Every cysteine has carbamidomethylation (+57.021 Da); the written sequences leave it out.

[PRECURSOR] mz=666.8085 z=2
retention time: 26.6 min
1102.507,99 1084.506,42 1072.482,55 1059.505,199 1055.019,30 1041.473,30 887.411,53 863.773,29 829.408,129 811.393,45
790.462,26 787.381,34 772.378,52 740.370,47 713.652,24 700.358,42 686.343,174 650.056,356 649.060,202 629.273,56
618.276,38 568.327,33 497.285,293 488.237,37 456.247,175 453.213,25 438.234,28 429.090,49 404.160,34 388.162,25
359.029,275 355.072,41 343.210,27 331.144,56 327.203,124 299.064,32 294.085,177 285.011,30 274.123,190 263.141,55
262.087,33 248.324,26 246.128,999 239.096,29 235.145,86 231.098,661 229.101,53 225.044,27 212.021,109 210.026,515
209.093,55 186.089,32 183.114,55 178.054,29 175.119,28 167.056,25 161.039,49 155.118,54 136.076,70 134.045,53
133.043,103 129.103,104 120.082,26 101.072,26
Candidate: CIGGGTTPTKEPD, probability 99%
PTMs: only the fixed ones; Formula: C54H89N15O22S; Theoretical neutral mass: 1331.6027 Da; Precursor mass error: -0.2 ppm; Share of listed intensity explained: 46%; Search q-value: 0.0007; From protein: dynamin GTPase (AXG93_1838s1110, A0A176WGT2); Protein positions: 707-719; Species: Marchantia polymorpha; Neutral mass: 1331.602 Da; Order taken from the database: C1-I2, G5-T6, P8-T9, K10-E11
Identified fragments: 246.128 a2, 231.098 y2, 1059.505 y11, 274.123 b2, 456.247 internal PTKE, 686.343 y6, 327.203 internal PTK, 133.043 a1, 1102.507 b11, 629.273 b7-H2O, 331.144 b3, 134.045 y1, 1084.506 b11-H2O, 488.237 y4, 787.381 y7, 1041.473 y11-H2O, 388.162 b4

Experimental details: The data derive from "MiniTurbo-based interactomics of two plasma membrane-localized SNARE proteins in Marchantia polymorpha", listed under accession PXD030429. Source organism: Marchantia polymorpha. The study sets up miniTurbo-based proximity biotin labelling in the liverwort Marchantia polymorpha, using the plasma membrane SNARE proteins MpSYP12A and MpSYP13B as baits. Streptavidin pulldowns are compared with a Myc co-immunoprecipitation approach to identify candidate interactors of each SNARE. Proteolytic enzyme: trypsin. The instrument in this experiment was Q Exactive; ions were fragmented by HCD.